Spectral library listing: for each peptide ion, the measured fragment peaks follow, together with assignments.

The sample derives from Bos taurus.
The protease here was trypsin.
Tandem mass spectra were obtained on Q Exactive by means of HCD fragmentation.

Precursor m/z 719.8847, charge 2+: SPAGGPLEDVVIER
147.113; 36,
157.097; 11 <a2>,
167.082; 6 <b2-H2O>,
175.120; 7 <y1>,
185.092; 46 <b2>,
199.180; 36,
212.104; 9 <int GGP>,
213.087; 35,
216.548; 16,
216.574; 8,
218.151; 8,
227.176; 37,
238.120; 6 <b3-H2O>,
242.114; 7,
242.186; 13,
256.131; 9 <b3>,
294.181; 19,
298.213; 9,
303.981; 7,
313.151; 12 <b4>,
331.233; 16,
355.200; 6,
394.717; 26,
405.212; 11,
423.224; 6,
425.108; 7,
453.104; 7,
477.762; 19 <y8-H2O^2>,
519.283; 11,
535.304; 6 <y9^2>,
625.151; 16,
642.322; 7,
673.404; 6,
676.361; 15 <y13^2>,
701.370; 6,
730.419; 8 <y6>,
752.387; 6,
753.384; 7,
781.088; 18,
781.334; 16,
785.844; 7,
834.366; 7,
857.465; 12,
859.458; 8 <y7>,
895.544; 6,
931.709; 6,
937.396; 7,
954.515; 100 <y8-H2O>,
992.421; 6,
992.753; 6,
998.760; 7,
1035.450; 8,
1041.122; 21,
1041.440; 20,
1041.767; 17,
1055.573; 13,
1069.591; 23 <y9>,
1079.472; 6,
1126.620; 12 <y10>,
1142.606; 18,
1167.482; 7,
1183.640; 23 <y11>,
1213.633; 40,
1254.682; 13 <y12>
Estimated confidence: probable

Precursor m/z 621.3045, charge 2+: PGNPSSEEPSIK
147.113; 31 <y1>,
155.081; 36 <b2>,
156.066; 24,
174.076; 14,
175.120; 17,
183.150; 35,
197.103; 65,
226.120; 24,
234.146; 48,
269.124; 66 <b3>,
303.990; 35,
327.167; 18,
341.221; 43,
349.176; 19,
444.283; 40 <y4>,
453.205; 14 <b5>,
463.256; 10,
487.250; 11 <y9^2>,
499.225; 10,
506.252; 12,
506.754; 27,
507.245; 19,
513.219; 19,
515.260; 31,
515.757; 100,
544.268; 13 <y10^2>,
550.293; 10,
567.763; 12,
569.761; 13,
603.316; 34,
604.275; 11,
612.300; 11 <parent-H2O^2>,
612.791; 29 <parent-NH3^2>,
626.294; 13,
677.323; 10,
691.275; 12,
702.362; 15 <y6>,
703.352; 23,
735.303; 23,
744.369; 31,
745.355; 15,
787.358; 16,
789.406; 17 <y7>,
804.407; 15,
805.403; 21,
853.354; 10,
872.452; 11,
876.433; 16 <y8>,
886.427; 10,
900.448; 26,
905.401; 13,
933.402; 21,
973.483; 87 <y9>,
1018.482; 28,
1025.458; 15,
1029.522; 23,
1030.502; 57,
1046.477; 49,
1087.528; 19 <y10>,
1105.523; 17,
1115.508; 28,
1133.515; 34,
1144.566; 21 <y11>,
1156.518; 11
Estimated confidence: secure